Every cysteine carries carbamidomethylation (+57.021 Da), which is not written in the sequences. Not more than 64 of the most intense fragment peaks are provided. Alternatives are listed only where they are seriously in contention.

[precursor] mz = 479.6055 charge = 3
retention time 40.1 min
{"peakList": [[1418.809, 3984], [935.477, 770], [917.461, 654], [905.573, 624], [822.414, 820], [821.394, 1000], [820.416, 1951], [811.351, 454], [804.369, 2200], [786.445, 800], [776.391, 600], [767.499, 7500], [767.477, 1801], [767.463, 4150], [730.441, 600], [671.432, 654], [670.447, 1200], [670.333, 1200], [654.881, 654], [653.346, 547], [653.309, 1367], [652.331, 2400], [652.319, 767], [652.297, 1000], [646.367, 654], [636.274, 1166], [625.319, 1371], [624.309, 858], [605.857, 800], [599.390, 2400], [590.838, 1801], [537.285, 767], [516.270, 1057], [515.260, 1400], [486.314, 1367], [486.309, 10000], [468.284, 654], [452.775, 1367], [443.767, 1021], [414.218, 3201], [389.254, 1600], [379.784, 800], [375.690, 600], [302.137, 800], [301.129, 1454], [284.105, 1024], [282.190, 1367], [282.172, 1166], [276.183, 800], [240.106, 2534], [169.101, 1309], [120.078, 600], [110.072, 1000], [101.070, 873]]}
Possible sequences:
  QQLYHPALPTLR | confident, 99%
Formula: C66H105N19O17 | Calculated monoisotopic mass: 1435.7936 Da | Explained intensity: 43% | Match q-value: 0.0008 | Observed mass: 1435.795 Da | Stretches of unproven order: L3-Y4, P6-A7, T10-R12
Annotation:
101.07: a1+
110.07: immonium H
375.69: b6-NH3++
389.25: y3+
414.22: internal LYH
443.77: y8-H2O++
452.78: y8++
486.31: y4+
515.26: b4-H2O+
516.27: b9-NH3++
590.84: y10++
599.39: y5+
646.37: y11-NH3++
652.32: b5-H2O+
653.31: b5-NH3+
654.88: y11++
670.33: b5+
767.48: y7+
820.42: b7-H2O+
821.39: b7-NH3+

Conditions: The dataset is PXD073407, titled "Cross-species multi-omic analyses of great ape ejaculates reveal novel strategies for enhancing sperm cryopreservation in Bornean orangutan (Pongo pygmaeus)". Species in the dataset: Pan troglodytes and Pongo pygmaeus. Sample details: material: sperm cells. The proteins were cleaved with trypsin. Measured on Orbitrap Fusion.